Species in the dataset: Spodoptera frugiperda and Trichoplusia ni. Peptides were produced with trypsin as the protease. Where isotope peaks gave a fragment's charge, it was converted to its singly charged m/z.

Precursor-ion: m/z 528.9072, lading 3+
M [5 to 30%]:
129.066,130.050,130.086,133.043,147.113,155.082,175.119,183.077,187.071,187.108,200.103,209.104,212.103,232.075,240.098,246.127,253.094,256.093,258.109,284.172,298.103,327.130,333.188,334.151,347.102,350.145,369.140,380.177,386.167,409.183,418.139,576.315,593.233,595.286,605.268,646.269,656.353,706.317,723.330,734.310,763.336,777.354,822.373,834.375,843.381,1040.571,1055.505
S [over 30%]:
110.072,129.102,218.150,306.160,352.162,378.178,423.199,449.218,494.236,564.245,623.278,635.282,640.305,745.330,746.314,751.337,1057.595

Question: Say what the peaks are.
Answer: {"110.072": "imm(H)", "129.102": "y1-H2O", "130.086": "y1-NH3", "133.043": "imm(C(cam))", "147.113": "y1", "187.071": "internal-AD", "187.108": "a2", "200.103": "internal-QA", "209.104": "internal-HA", "212.103": "b4++", "218.150": "y2", "232.075": "internal-AC(cam)", "240.098": "internal-EQ-H2O", "258.109": "internal-EQ", "334.151": "b3-H2O", "347.102": "internal-DAC(cam)", "352.162": "b3", "378.178": "y3", "386.167": "internal-AQAD", "409.183": "y8-NH3++", "418.139": "internal-ADAC(cam)", "423.199": "b4", "449.218": "y4", "494.236": "b5", "564.245": "y5", "595.286": "a6", "605.268": "b6-H2O", "623.278": "b6", "635.282": "y6", "734.310": "b7-NH3", "745.330": "y7-H2O", "746.314": "y7-NH3", "751.337": "b7", "763.336": "y7", "822.373": "b8", "834.375": "y8"}

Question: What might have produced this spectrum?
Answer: DVHAAEQAQADAC(cam)AK
Confidence in the match: 0.99
Also possible: none found

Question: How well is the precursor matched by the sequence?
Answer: The error is 0.0 ppm relative to the theoretical m/z of 528.9072.

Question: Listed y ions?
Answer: y1, y2, y3, y4, y5, y6, y7 and y8.